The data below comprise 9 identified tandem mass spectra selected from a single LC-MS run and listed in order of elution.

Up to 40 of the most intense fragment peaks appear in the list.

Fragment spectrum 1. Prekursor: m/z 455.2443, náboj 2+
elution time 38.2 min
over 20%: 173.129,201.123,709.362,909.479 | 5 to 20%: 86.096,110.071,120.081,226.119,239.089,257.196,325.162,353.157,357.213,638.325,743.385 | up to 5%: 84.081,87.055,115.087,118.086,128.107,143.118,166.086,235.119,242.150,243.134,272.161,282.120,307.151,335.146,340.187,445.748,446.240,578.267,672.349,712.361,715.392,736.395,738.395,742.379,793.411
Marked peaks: 357.213 (y3); 638.325 (y6); 709.362 (y7); 201.123 (b2); 272.161 (b3); 242.150 (y2-18); 243.134 (y2-17); 340.187 (y3-17); 173.129 (a2); 446.240 (p-18^2+); 909.479 (p); 226.119 (int. PQ); 235.119 (int. HP); 282.120 (int. GSH); 353.157 (int. AGSH); 86.096 (immonium L/I); 110.071 (immonium H)
Suggested sequence: SLAGSHPQL
Confidence in the match: 0.90
Runners-up: none close
Error: +2.7 ppm
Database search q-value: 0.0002
From protein: Pecanex-like protein 3 (PCNX3, Q9H6A9)
Residues whose order the peaks leave open: S1-L2, G4-H6, P7-L9

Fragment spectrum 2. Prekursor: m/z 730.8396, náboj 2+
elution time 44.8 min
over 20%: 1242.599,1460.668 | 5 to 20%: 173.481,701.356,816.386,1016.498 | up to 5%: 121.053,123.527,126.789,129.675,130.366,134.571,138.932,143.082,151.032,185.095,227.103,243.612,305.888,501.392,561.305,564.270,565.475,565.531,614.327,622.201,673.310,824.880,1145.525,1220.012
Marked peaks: 614.327 (y6); 701.356 (y7); 816.386 (y8); 1016.498 (y10); 1145.525 (y11); 1242.599 (y12); 673.310 (b13^2+); 564.270 (y11-18^2+); 1460.668 (p)
Suggested sequence: SMPESLDSPTSGRP
Confidence in the match: 0.99
Runners-up: none close
Error: +2.3 ppm
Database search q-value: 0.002
From protein: PDZ and LIM domain protein 5 (PDLIM5, Q96HC4)
Residues whose order the peaks leave open: S1-M2, S5-L6, P9-R13

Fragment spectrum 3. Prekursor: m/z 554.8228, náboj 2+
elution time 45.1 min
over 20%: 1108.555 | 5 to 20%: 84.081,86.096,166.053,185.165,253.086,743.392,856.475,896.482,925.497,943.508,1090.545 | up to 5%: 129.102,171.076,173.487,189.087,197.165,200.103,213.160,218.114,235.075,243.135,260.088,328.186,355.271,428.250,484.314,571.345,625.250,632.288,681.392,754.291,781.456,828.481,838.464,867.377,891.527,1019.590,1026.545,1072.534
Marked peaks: 218.114 (y2); 428.250 (y4); 781.456 (y7); 896.482 (y8); 213.160 (b2); 328.186 (b3); 681.392 (b6); 891.527 (b8); 1019.590 (b9); 200.103 (y2-18); 185.165 (a2); 84.081 (immonium K-17); 86.096 (immonium L/I)
Suggested sequence: LVDPKQPLQA
Confidence in the match: 0.90
Runners-up: none close
Error: +2.0 ppm
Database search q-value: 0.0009
From protein: Deoxyhypusine hydroxylase (DOHH, Q9BU89)
Residues whose order the peaks leave open: L1-V2, P4-Q6, P7-L8
Further peaks fit a co-eluting peptide: KLLESGDLSM(+15.99) (2+), giving 166.053 (y1); 253.086 (y2); 355.271 (b3); 484.314 (b4); 571.345 (b5); 625.250 (y6); 743.392 (b7); 754.291 (y7); 856.475 (b8); 867.377 (y8); 943.508 (b9)

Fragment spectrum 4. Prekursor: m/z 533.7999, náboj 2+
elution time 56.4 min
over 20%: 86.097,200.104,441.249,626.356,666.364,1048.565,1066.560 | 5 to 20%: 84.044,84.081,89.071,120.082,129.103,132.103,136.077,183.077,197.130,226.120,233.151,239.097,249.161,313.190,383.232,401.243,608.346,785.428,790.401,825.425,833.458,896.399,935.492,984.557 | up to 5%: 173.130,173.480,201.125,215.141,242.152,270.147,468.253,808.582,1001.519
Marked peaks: 132.103 (y1); 233.151 (y2); 401.243 (y4); 626.356 (y6); 200.104 (b2); 313.190 (b3); 441.249 (b4); 666.364 (b6); 215.141 (y2-18); 383.232 (y4-18); 608.346 (y6-18); 183.077 (b2-17); 270.147 (int. PAT); 84.044 (immonium Q-17); 86.097 (immonium L/I)
Suggested sequence: AQLQPQPATL
Confidence in the match: 0.99
Runners-up: none close
Error: +3.2 ppm
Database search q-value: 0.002
From protein: Numb-like protein (NUMBL, Q9Y6R0)
Residues whose order the peaks leave open: A1-Q2, P5-Q6, P7-A8

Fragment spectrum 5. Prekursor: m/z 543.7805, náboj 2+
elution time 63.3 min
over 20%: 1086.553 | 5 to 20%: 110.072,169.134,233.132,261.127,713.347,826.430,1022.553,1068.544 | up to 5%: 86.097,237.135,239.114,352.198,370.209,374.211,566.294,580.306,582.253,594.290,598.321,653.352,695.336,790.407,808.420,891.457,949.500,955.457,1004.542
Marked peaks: 370.209 (y3); 598.321 (y5); 713.347 (y6); 826.430 (y7); 261.127 (b2); 374.211 (b3); 955.457 (b8); 352.198 (y3-18); 580.306 (y5-18); 695.336 (y6-18); 808.420 (y7-18); 653.352 (b6-64); 790.407 (b7-64); 891.457 (b8-64); 233.132 (a2); 1086.553 (p); 86.097 (immonium L/I); 110.072 (immonium H)
Suggested sequence: M(+15.99)ILDEVHTI
Confidence in the match: 0.99
Runners-up: none close
Error: +3.4 ppm
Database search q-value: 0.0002
From protein: General transcription and DNA repair factor IIH helicase/translocase subunit XPB (ERCC3, P19447)
Residues whose order the peaks leave open: M1-I2, E5-V6, H7-T8

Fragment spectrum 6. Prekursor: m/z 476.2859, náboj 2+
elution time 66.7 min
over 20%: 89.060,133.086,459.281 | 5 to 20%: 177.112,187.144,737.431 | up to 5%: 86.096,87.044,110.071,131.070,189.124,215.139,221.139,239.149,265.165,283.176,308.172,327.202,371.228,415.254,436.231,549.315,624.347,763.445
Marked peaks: 189.124 (y2); 624.347 (y6); 737.431 (y7); 215.139 (b2); 763.445 (b7); 187.144 (a2); 86.096 (immonium L/I); 110.071 (immonium H)
Suggested sequence: TILGHQIGL
Confidence in the match: 0.85
Runners-up: none close
Error: +2.4 ppm
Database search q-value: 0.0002
From protein: Transmembrane protein 248 (TMEM248, Q9NWD8)
Residues whose order the peaks leave open: T1-I2, G4-I7, G8-L9

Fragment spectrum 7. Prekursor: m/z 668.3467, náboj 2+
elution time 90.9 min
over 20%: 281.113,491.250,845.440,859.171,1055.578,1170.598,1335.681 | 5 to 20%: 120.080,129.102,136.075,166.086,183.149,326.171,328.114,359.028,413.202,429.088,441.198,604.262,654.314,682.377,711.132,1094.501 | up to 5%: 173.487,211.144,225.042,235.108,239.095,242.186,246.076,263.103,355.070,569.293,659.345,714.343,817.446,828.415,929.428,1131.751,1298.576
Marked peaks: 166.086 (y1); 281.113 (y2); 491.250 (y4); 654.314 (y5); 1094.501 (y9); 242.186 (b2); 569.293 (b5); 682.377 (b6); 845.440 (b7); 1055.578 (b9); 1170.598 (b10); 263.103 (y2-18); 828.415 (b7-17); 817.446 (a7); 659.345 (p-18^2+); 1335.681 (p); 183.149 (int. LP-28); 211.144 (int. LP); 326.171 (int. LPD); 328.114 (int. PDD); 441.198 (int. LPDD); 604.262 (int. PDDIY); 120.080 (immonium F); 136.075 (immonium Y)
Suggested sequence: KLPDDIYPIDF
Confidence in the match: 0.99
Runners-up: none close
Error: +2.3 ppm
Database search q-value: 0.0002
From protein: Intraflagellar transport protein 80 homolog (IFT80, Q9P2H3)
Residues whose order the peaks leave open: K1-L2, P3-D5, P8-I9

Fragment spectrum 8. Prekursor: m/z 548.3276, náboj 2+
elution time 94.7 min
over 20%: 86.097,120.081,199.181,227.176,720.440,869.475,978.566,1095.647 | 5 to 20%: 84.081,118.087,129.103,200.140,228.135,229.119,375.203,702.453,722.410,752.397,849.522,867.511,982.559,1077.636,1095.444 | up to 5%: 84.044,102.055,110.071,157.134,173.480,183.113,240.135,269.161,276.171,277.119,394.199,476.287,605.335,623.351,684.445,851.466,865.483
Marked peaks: 118.087 (y1); 394.199 (y3); 722.410 (y6); 869.475 (y7); 982.559 (y8); 227.176 (b2); 702.453 (b6); 849.522 (b7); 978.566 (b8); 229.119 (y2-18); 851.466 (y7-18); 684.445 (b6-18); 199.181 (a2); 1095.647 (p); 276.171 (int. FK); 277.119 (int. FE); 476.287 (int. LFKS); 84.044 (immonium E-18); 84.081 (immonium K-17); 86.097 (immonium L/I); 102.055 (immonium E); 120.081 (immonium F)
Suggested sequence: ILFKSIFEV
Confidence in the match: 0.99
Runners-up: none close
Error: +2.8 ppm
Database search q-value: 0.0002
From protein: Gap junction alpha-1 protein (GJA1, P17302)
Residues whose order the peaks leave open: K4-I6

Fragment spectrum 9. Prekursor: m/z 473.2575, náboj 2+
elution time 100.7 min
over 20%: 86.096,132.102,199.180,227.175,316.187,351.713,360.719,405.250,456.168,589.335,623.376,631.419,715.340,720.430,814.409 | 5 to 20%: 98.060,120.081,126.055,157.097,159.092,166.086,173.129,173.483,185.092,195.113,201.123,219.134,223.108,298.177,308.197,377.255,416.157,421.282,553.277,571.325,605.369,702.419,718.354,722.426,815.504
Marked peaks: 132.102 (y1); 201.123 (b2); 715.340 (b7); 814.409 (b8); 173.129 (a2); 416.157 (int. WGGD); 86.096 (immonium L/I); 159.092 (immonium W)
Suggested sequence: SLWGGDVVL
Confidence in the match: 0.90
Runners-up: none close
Error: +3.9 ppm
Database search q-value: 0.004
From protein: Intermembrane lipid transfer protein VPS13B (VPS13B, Q7Z7G8)
Residues whose order the peaks leave open: S1-L2, W3-V7
Further peaks fit a co-eluting peptide: LLPPPLPSL (2+), giving 219.134 (y2); 227.175 (b2); 316.187 (y3); 421.282 (b4); 623.376 (y6); 631.419 (b6); 720.430 (y7); 815.504 (b8)

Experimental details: The specimen is from Homo sapiens. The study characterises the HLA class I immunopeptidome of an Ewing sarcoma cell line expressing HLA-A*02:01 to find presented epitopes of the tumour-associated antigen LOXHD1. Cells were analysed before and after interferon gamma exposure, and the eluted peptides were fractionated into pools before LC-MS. Sample details: run type: fraction series; strain: SK-N-MC expressing HLA-A*02:01; material: cells; health: Ewing sarcoma; treatment: untreated; extract: HLA class I peptides (bb7.2 immunoprecipitation); fraction: 4. The peptides were measured without protease digestion. These spectra were measured on Orbitrap Fusion.